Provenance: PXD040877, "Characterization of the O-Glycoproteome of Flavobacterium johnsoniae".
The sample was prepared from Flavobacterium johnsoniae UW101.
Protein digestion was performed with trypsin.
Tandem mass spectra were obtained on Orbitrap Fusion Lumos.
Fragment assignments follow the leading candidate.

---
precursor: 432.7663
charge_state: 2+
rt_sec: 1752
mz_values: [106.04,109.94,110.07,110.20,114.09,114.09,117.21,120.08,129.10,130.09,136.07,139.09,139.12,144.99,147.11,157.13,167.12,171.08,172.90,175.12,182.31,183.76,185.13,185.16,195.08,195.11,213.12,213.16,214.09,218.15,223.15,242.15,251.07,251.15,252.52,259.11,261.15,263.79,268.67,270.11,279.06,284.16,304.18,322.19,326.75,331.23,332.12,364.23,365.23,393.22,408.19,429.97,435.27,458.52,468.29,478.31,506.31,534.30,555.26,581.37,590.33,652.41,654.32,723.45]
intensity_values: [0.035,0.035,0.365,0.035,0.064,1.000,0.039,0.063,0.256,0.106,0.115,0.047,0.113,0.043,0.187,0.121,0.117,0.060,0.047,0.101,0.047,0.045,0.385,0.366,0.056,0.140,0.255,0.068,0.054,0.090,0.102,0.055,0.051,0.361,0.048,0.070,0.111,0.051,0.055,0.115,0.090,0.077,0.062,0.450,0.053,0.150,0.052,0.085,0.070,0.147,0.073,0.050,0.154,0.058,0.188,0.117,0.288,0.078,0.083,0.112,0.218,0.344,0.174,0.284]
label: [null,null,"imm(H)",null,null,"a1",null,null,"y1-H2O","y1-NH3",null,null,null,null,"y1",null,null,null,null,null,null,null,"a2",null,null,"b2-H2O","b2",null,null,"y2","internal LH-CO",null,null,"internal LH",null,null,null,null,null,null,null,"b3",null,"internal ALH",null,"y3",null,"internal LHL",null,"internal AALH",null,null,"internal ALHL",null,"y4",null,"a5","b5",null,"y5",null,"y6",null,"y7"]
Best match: [+42.0106]-VAALHLAK, 0.85 / another sequence or form, 0.15
PTMs: acetylation on the N-terminus
Calculated mass: 863.5229 Da
Precursor error: -5.6 ppm
Backbone bonds with an ion: 7 of 7
From protein: Adenosylhomocysteinase (ahcY, A5FJK3)
Species: Flavobacterium johnsoniae
Measured neutral mass: 863.518 Da
Order taken from the database: none